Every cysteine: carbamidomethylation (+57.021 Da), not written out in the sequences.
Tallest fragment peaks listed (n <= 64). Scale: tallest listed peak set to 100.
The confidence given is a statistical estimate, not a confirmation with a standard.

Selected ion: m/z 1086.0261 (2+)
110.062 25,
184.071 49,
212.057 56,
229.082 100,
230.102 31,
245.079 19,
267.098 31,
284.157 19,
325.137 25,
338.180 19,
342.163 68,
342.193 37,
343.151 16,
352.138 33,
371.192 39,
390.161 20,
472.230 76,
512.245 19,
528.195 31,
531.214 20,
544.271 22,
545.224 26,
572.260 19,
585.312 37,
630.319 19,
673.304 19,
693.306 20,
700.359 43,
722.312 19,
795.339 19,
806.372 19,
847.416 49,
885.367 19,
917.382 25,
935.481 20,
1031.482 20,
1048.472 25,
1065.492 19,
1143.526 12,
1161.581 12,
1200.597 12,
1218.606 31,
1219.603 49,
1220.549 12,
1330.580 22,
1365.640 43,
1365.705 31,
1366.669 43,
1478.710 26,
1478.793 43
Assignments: y6 700.359, y7 +F 847.416, y10 +LNS 1161.581, y11 +G 1218.606, y12 +F 1365.705, y13 +I 1478.793, b6 693.306, b7 +I 806.372, y9-17 1031.482, y11-18 1200.597, b11-18 1219.603
Top candidate: NNLYGMIFGLNSFDITSHK
Conf.: strong, 90%
Molecular formula: C98H147N25O29S; Monoisotopic mass: 2170.0517 Da; Explained intensity: 22%; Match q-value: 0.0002

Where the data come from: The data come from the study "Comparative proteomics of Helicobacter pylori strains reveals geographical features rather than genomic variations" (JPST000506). Experimental condition: organism: Helicobacter pylori. Enzyme: trypsin.